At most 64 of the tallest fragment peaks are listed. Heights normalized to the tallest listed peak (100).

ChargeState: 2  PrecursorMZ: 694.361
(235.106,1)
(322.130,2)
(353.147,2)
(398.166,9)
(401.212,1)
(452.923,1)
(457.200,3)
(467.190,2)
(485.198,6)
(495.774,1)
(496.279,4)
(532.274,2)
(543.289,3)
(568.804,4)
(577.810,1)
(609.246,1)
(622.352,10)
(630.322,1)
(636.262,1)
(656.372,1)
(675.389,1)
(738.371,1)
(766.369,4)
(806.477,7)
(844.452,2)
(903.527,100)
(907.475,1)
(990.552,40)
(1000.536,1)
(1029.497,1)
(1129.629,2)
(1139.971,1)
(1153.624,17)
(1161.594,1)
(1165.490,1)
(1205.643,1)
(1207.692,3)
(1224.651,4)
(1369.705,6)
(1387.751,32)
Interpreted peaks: 622.352 y6; 806.477 y8; 903.527 y9; 990.552 y10; 495.774 y10^2; 1153.624 y11; 1224.651 y12; 235.106 b2; 398.166 b3; 485.198 b4; 766.369 b7; 568.804 y11-17^2; 467.190 b4-18; 738.371 a7; 543.289 int PLAGGF
Call: YAYSPLAGGFLTK (99%)
Chemical formula: C67H98N14O18; Cleavages seen: 6 of 12; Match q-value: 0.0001; Residues the ladder does not order: L6-A7, G8-K13

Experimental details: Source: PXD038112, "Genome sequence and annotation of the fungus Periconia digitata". The sample comes from Periconia digitata. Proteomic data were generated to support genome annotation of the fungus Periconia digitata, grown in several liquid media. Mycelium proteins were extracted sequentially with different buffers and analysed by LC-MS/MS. Sample details: strain: Y3 (CNCM I-4278); material: mycelium. Protease: trypsin. Data acquired on timsTOF Pro.